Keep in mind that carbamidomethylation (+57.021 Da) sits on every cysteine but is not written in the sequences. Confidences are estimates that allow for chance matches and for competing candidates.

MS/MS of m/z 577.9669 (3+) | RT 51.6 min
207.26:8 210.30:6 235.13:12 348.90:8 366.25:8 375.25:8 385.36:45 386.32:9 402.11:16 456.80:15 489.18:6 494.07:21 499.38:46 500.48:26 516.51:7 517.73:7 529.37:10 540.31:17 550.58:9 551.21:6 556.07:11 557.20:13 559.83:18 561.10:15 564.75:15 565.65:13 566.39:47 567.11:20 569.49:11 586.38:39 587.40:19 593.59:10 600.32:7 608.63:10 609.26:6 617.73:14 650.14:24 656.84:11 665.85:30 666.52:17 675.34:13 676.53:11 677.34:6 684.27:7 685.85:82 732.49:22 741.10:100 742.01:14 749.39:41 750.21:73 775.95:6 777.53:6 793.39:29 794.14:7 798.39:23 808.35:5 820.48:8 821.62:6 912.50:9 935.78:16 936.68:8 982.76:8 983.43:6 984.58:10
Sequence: FSQAIHLDAYSNPLR
Confidence in the match: 0.99
Modified residues: none | Molecular formula: C78H118N22O23 | Calculated mass: 1730.8740 Da | Explained intensity: 35% | Backbone bonds with an ion: 10 of 14 | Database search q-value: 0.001 | Neutral mass: 1730.879 Da | Termini: one end was not made by the enzyme
Labelled peaks:
385.36	y3+
499.38	y4+
586.38	y5+
375.25	y6++
820.48	y7+
593.59	y10++
650.14	y11++
685.85	y12++
235.13	b2+
684.27	b6+
912.50	b8+
456.80	b8++
983.43	b9+
207.26	a2+
529.37	b5-H2O+ or y14+++
749.39	y6+ or y13++
386.32	y3+ isotope
587.40	y5+ isotope
821.62	y7+ isotope

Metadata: Sample origin: Oncorhynchus mykiss. Sample conditions: material: egg; extract: 1% SDS lysate, in-gel trypsin digest. Protease: trypsin. MS instrument: LTQ Orbitrap Elite | fragmentation: CID. Fragment tolerance: 0.5 m/z.